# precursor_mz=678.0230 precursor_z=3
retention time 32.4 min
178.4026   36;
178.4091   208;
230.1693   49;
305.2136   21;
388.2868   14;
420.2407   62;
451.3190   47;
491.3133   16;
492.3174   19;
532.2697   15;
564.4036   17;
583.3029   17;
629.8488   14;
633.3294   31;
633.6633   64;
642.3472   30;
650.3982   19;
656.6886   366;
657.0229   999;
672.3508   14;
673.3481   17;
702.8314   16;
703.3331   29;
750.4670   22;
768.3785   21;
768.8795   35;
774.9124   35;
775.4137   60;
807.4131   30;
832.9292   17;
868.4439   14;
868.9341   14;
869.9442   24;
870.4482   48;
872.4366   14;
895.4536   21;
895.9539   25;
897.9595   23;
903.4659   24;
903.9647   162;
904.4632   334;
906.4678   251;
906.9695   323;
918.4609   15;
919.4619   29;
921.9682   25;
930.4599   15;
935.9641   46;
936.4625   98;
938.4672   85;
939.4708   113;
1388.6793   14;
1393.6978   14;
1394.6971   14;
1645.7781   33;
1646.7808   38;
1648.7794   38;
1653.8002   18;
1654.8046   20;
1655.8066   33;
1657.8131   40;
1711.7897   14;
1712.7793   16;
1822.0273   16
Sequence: not identified

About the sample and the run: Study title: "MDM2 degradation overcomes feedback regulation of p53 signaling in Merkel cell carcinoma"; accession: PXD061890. Source species: Homo sapiens. Digestion was done with trypsin. The instrument in this experiment was Orbitrap Fusion Lumos; ions were fragmented by HCD.